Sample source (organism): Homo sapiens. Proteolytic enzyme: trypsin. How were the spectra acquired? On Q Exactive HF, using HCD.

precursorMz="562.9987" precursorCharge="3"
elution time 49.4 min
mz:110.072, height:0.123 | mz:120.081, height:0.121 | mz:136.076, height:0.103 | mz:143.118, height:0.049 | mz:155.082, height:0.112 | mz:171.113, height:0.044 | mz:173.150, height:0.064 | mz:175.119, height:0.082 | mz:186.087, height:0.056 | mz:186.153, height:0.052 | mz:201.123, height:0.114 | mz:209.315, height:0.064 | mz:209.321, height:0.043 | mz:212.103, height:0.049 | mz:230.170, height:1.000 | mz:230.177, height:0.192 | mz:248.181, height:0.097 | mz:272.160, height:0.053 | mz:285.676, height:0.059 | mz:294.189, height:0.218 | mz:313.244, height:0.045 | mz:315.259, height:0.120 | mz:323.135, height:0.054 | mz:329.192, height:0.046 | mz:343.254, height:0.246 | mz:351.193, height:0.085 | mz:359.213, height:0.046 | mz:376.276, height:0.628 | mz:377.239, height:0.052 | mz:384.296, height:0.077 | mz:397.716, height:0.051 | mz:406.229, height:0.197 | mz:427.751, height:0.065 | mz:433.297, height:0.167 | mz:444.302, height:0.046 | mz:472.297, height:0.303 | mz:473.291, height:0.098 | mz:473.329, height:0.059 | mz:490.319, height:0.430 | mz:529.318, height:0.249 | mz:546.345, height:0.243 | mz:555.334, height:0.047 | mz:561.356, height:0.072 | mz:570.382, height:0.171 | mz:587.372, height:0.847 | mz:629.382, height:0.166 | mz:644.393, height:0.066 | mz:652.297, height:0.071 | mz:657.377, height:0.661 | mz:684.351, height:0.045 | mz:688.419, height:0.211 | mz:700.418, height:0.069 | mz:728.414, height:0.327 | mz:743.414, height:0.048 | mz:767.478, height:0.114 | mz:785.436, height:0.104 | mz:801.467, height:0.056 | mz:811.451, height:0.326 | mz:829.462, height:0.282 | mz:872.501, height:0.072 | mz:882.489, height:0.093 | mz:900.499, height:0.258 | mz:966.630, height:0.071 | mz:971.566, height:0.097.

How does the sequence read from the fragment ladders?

Precursor m/z 562.9987 at 3+ works out to 1685.974 Da neutral mass.

Reading the y ions from the C-terminus, with water plus a proton (19.018) as the start:
y1 376.276: +357.258 = K(+229.16)
y2 490.319: +114.043 = N
y3 587.372: +97.053 = P
y4 688.419: +101.047 = T
The gap from the last y ion to the whole peptide (MH+) is 998.56, which corresponds to a stretch that the mass alone does not identify

Here is the b series, read from the N-terminus and starting from a proton (1.007):
b1 343.254: +342.247 = L/I with the terminal +229.16
b2 472.297: +129.043 = E
b3 529.318: +57.021 = G
b4 657.377: +128.059 = Q
b5 728.414: +71.037 = A
b6 829.462: +101.048 = T
b7 900.499: +71.037 = A

The complement of y 688.419 lies 99.07 from b 900.499: V

The matching sequence is (tmt)-LEGQATAVTPNK(tmt), which has a calculated mass of 1685.972 Da. Telling L from I takes more than these masses.

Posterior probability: 0.99
Annotated peaks: 143.12 (AV-CO internal); 171.11 (AV internal); 186.09 (GQ internal); 201.12 (VT internal); 212.10 (PN internal); 230.17 (whole tag); 272.16 (TAV internal); 285.68 (y3-NH3++); 294.19 (y3++); 315.26 (a1+); 343.25 (b1+); 376.28 (y1+); 444.30 (a2+); 472.30 (b2+); 473.29 (y2-NH3+); 490.32 (y2+); 529.32 (b3+); 587.37 (y3+); 629.38 (a4+); 657.38 (b4+); 688.42 (y4+); 700.42 (a5+); 728.41 (b5+); 801.47 (a6+); 811.45 (b6-H2O+); 829.46 (b6+); 872.50 (a7+); 882.49 (b7-H2O+); 900.50 (b7+)